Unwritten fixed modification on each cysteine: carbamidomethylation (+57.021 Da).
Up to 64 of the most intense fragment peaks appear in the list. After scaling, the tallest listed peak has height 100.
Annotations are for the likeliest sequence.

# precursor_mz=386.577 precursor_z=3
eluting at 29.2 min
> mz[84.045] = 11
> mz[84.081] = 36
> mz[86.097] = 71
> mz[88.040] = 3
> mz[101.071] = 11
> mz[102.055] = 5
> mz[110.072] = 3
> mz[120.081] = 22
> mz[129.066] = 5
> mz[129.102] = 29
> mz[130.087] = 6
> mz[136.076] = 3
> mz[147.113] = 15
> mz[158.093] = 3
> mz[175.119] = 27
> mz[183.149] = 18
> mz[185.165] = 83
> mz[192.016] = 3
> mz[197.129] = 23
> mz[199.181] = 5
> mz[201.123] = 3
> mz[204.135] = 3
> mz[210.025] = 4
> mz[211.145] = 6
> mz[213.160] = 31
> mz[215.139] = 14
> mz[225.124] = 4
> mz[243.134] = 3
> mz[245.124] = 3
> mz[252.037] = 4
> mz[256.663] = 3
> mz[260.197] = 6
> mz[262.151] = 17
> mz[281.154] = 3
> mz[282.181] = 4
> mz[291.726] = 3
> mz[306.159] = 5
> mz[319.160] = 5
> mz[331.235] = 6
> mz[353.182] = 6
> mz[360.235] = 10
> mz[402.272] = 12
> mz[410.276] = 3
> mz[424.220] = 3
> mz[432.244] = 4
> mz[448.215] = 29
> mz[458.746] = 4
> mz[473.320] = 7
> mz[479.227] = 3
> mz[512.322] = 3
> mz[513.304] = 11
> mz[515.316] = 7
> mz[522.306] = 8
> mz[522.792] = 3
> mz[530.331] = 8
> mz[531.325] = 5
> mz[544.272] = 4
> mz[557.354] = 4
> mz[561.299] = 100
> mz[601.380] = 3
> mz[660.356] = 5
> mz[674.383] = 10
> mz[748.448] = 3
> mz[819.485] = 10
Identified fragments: imm. L/I 86.10 | imm. K-NH3 84.08 | y1+ 175.12 | b4-NH3++ 197.13 | imm. F 120.08 | imm. Q-NH3 84.05 | imm. Q 101.07 | y7+ 819.49 | y3+ 360.24 | y4+ 473.32 | y9++ 515.32 | internal PIA 282.18 | y1-NH3+ 158.09 | y6+ 748.45 | b4+ 410.28 | y5+ 601.38
Proposed peptide: KPIAFQLGKR
Certainty: very strong
Modifications: none | Calculated monoisotopic mass: 1156.7081 Da | Intensity explained: 33% | Backbone bonds with an ion: 7 of 9 | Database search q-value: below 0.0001 | From protein: peptidylprolyl isomerase (Esi_0002_0313, D7FQE6) | Residues: 99-108 | Protein's organism: Ectocarpus siliculosus

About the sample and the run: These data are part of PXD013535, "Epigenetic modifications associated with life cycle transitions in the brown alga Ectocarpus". Sample source (organism): Ectocarpus siliculosus. Conditions of this sample: strain: Ec32; material: histones from isolated nuclei; extract: acid-extracted histones, SDS-PAGE gel band, protease digest. The proteins underwent trypsin digestion. Recorded with HCD fragmentation (instrument: Q Exactive HF-X).